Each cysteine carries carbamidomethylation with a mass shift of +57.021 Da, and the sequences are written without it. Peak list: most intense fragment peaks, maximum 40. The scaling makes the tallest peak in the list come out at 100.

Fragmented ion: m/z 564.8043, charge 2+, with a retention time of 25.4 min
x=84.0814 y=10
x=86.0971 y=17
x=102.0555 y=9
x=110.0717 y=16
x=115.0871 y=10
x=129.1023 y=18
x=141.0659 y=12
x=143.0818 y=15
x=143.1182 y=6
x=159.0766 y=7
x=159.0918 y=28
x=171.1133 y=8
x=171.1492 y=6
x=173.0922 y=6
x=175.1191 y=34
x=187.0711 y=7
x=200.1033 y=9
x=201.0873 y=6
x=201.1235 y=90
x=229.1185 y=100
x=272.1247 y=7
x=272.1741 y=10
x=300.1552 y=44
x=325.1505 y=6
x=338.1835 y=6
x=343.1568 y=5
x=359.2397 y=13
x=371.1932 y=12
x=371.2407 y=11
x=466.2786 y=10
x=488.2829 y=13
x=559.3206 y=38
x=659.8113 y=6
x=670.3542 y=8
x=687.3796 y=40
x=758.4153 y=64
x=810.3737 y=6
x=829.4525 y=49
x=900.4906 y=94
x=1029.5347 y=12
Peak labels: 86.0971 L/I immonium, 102.0555 E immonium, 115.0871 int AA-CO, 143.0818 int AA, 173.0922 int EA-CO, 175.1191 y_1, 200.1033 int AQ, 201.0873 int EA, 201.1235 a_2, 229.1185 b_2, 272.1247 int EAA, 300.1552 b_3, 359.2397 y_3, 371.1932 b_4, 488.2829 y_4, 559.3206 y_5, 670.3542 y_6-NH3, 687.3796 y_6, 758.4153 y_7, 829.4525 y_8, 900.4906 y_9, 1029.5347 y_10
Peptide: VEAAAQAEALR
How sure: 99%
Modified residues: none
Precursor error: +0.5 ppm
Explained intensity: 79%
Backbone bonds with an ion: 9 of 10
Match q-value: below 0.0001
Protein: Band 7 domain-containing protein (FRAAL0512, Q0RTB4)
Residues: 272-282
Organism: Frankia alni
Neutral mass: 1127.594 Da
Stretches of unproven order: A9-L10

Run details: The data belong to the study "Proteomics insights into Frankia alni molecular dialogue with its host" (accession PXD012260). The sample was prepared from Frankia alni ACN14a. Sample conditions: strain: ACN14a. The proteins were cleaved with trypsin. What were the spectra measured on? Q Exactive.